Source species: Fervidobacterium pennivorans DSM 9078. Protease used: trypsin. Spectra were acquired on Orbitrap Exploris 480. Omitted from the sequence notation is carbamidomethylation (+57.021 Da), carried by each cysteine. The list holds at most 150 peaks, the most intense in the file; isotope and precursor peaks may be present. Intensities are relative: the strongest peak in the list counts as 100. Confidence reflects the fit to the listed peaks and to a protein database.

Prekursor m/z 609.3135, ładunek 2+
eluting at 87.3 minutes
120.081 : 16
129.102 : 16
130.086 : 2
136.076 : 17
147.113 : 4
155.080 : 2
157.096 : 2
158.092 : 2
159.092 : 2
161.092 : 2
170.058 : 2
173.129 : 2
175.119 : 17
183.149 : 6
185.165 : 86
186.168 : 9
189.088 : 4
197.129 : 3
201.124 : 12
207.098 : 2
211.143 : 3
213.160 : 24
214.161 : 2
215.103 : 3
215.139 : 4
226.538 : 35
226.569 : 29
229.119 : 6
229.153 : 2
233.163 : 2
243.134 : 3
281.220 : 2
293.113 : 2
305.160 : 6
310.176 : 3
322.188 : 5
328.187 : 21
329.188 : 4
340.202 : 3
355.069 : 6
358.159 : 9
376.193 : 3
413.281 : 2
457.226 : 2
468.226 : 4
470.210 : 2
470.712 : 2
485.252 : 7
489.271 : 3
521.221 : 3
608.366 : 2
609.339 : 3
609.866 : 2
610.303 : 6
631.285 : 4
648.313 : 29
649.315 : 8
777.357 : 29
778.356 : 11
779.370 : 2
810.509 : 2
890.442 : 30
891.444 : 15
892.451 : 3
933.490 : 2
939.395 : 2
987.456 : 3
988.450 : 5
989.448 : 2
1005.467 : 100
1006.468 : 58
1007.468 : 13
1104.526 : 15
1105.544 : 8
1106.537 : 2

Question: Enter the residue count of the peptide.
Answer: Number of residues: 9.

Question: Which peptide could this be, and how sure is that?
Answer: LVDLEYYFR (0.99)

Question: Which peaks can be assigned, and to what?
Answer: 120.081 (imm(F)), 136.076 (imm(Y)), 158.092 (y1-NH3+), 175.119 (y1+), 185.165 (a2+), 186.168 (a2+ iso1), 201.124 (internal DL-CO), 213.160 (b2+), 214.161 (b2+ iso1), 215.103 (internal VD), 215.139 (internal LE-CO), 229.119 (internal DL), 243.134 (internal LE), 293.113 (internal EY), 305.160 (y2-NH3+), 310.176 (b3-H2O+), 322.188 (y2+), 328.187 (b3+), 329.188 (b3+ iso1), 358.159 (internal DLE), 457.226 (internal VDLE), 468.226 (y3-NH3+), 485.252 (y3+), 521.221 (internal DLEY), 631.285 (y4-NH3+), 648.313 (y4+), 649.315 (y4+ iso1), 777.357 (y5+), 778.356 (y5+ iso1), 890.442 (y6+), 891.444 (y6+ iso1), 892.451 (y6+ iso2), 987.456 (y7-H2O+), 988.450 (y7-NH3+), 989.448 (y7-NH3+ iso1), 1005.467 (y7+), 1006.468 (y7+ iso1), 1007.468 (y7+ iso2), 1104.526 (y8+)

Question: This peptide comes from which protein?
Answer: endopeptidase La (Ferpe_1974, H9UES9), residues 281 to 289.

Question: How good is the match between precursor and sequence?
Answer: The m/z should be 609.3137 in theory, so the error is -0.3 ppm.

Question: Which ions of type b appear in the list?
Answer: b2 and b3.